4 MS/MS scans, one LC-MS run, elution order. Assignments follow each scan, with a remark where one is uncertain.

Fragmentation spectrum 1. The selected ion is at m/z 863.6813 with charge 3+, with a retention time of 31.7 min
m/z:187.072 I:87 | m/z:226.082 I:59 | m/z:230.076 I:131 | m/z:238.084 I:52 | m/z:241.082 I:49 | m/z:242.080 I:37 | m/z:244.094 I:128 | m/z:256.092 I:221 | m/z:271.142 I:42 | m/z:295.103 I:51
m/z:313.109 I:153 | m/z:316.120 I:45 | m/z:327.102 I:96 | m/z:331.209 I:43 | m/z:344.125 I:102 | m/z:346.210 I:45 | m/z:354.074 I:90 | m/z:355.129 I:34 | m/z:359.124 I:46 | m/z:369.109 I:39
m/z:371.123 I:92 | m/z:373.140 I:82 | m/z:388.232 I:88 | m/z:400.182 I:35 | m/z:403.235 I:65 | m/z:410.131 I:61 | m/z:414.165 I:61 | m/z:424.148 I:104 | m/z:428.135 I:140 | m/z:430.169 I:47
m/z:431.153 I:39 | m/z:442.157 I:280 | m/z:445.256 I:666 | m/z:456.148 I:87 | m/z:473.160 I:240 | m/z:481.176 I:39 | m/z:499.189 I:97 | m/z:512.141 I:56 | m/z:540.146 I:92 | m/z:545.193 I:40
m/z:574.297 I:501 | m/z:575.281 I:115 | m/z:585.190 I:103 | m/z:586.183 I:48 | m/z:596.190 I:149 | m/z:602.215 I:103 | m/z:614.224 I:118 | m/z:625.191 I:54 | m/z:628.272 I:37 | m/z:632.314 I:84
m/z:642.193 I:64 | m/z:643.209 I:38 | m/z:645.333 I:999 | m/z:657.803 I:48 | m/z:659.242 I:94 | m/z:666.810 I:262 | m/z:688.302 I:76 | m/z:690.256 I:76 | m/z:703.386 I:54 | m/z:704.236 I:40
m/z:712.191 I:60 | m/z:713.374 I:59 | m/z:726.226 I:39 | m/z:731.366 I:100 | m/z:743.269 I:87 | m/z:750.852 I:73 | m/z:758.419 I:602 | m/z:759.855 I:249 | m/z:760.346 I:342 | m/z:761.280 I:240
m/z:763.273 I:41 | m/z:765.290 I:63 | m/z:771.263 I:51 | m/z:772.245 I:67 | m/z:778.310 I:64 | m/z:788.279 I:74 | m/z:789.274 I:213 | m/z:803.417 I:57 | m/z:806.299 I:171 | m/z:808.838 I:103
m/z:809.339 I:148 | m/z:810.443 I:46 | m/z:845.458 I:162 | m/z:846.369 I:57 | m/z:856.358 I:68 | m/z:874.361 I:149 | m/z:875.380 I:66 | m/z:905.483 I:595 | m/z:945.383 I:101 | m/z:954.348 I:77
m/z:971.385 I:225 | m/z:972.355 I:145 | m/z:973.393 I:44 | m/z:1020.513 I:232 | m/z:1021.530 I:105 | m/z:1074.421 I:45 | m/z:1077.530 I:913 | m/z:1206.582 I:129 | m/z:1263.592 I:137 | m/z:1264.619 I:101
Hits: no confident match

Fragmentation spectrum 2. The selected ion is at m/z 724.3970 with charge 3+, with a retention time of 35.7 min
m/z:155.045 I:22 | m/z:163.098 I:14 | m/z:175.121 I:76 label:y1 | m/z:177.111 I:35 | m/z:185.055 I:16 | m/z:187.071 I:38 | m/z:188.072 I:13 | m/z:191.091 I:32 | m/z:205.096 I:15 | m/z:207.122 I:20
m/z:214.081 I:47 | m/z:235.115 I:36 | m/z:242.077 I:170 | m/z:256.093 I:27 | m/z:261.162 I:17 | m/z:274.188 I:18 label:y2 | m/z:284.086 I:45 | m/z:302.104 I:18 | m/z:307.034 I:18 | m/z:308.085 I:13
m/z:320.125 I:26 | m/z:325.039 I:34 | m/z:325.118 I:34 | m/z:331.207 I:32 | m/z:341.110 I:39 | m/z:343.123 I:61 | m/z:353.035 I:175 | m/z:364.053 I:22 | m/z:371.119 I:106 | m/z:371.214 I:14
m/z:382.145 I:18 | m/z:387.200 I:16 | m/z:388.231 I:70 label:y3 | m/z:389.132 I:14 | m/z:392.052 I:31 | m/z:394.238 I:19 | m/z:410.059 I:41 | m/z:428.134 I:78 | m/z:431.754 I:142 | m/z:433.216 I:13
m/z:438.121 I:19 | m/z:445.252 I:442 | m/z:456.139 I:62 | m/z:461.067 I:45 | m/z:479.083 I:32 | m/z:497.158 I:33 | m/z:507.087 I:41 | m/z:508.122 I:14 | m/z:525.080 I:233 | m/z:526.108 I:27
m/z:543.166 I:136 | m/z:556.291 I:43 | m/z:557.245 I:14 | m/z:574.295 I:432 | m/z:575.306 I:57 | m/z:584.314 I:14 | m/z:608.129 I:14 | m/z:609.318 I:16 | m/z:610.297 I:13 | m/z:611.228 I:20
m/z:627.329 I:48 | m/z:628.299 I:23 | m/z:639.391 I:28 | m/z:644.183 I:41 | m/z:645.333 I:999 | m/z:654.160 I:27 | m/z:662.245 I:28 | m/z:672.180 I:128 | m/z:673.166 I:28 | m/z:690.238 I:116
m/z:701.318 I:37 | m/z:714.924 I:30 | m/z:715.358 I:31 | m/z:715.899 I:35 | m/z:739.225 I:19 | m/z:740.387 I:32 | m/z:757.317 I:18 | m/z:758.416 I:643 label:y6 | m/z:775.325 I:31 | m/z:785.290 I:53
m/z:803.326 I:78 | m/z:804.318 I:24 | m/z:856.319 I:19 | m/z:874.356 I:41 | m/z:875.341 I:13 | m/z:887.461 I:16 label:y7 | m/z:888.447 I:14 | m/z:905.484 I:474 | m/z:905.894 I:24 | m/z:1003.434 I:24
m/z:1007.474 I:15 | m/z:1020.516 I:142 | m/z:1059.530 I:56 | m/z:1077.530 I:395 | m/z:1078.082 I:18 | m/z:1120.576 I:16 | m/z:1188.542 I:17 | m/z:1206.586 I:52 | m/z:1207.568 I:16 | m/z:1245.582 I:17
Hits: {"KRLQVKEHQHEEIQNVR": 0.30}

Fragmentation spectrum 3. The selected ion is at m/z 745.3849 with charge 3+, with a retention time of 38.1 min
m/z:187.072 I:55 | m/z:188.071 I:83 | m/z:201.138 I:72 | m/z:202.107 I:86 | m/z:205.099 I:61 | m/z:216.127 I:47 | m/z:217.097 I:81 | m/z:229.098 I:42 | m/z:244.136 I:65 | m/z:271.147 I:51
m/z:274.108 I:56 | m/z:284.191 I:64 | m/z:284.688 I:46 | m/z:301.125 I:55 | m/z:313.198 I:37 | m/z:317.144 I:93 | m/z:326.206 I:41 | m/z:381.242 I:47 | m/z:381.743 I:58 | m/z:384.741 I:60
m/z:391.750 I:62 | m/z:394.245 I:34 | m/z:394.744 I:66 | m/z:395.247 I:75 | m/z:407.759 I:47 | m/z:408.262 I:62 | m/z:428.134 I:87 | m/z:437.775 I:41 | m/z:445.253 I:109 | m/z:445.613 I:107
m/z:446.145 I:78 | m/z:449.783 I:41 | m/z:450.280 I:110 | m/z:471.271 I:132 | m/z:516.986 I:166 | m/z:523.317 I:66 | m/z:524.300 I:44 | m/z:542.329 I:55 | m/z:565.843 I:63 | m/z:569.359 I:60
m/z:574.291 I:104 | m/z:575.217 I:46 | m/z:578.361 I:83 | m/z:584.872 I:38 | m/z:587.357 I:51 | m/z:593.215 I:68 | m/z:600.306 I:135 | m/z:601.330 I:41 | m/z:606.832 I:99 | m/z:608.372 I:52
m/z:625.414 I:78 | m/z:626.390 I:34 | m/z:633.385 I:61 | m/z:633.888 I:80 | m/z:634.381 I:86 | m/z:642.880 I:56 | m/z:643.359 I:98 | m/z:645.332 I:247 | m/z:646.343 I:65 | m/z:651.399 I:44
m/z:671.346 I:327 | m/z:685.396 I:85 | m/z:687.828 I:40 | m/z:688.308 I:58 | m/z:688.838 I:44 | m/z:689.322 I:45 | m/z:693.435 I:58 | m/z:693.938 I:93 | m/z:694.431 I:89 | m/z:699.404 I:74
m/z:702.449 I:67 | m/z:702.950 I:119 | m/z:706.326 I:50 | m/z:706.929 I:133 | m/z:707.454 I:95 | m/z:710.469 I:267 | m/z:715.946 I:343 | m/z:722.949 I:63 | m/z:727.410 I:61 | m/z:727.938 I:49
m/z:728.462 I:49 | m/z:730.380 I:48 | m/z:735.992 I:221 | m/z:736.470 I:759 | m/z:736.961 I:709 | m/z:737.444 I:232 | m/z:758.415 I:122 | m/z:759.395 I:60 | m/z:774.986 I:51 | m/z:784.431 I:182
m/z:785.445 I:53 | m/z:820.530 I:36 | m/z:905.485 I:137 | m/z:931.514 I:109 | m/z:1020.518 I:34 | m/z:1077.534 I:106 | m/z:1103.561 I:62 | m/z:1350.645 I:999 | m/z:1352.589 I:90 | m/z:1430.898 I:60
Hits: unassigned

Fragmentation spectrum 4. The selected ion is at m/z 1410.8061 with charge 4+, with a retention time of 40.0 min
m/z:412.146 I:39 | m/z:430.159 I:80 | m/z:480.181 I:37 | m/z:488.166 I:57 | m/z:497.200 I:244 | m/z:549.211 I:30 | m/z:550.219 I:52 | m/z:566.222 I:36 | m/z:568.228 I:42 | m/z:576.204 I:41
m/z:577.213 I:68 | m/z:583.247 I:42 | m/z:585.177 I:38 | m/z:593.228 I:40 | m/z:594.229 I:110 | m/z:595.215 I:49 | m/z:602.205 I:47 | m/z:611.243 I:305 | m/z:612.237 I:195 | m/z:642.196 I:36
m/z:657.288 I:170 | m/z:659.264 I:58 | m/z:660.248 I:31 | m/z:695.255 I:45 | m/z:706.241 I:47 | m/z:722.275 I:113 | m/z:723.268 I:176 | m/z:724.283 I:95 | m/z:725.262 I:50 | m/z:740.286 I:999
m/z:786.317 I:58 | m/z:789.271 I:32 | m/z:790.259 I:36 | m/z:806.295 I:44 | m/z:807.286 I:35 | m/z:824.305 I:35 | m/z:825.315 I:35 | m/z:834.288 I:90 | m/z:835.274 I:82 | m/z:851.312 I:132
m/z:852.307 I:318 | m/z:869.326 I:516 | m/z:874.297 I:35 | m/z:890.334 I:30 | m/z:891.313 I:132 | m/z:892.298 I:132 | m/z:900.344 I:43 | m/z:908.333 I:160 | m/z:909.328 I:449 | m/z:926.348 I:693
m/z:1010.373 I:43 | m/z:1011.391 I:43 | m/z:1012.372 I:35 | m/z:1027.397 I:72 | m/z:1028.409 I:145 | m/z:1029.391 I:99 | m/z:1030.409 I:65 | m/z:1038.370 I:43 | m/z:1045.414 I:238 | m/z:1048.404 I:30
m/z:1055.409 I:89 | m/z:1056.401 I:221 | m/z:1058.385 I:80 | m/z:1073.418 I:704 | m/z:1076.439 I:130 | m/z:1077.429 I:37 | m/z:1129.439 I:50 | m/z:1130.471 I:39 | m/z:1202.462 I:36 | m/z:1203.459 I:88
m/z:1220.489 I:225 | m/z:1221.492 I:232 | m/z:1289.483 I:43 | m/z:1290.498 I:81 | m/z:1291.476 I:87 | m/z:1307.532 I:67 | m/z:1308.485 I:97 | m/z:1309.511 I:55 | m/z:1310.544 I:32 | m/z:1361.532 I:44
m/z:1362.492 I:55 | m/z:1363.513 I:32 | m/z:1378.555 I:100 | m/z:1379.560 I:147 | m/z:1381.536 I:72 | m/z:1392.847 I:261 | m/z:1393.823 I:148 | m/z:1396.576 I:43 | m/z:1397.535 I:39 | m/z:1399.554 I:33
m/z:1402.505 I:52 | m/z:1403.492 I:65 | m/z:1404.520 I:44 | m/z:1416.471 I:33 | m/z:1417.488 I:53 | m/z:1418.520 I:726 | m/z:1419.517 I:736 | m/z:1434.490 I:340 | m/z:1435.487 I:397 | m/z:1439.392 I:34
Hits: none found

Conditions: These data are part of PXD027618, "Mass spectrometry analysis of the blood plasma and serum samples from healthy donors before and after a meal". The material is from Homo sapiens. The peptides under study were measured in the absence of a protease digestion step. The spectra were recorded on Q Exactive HF.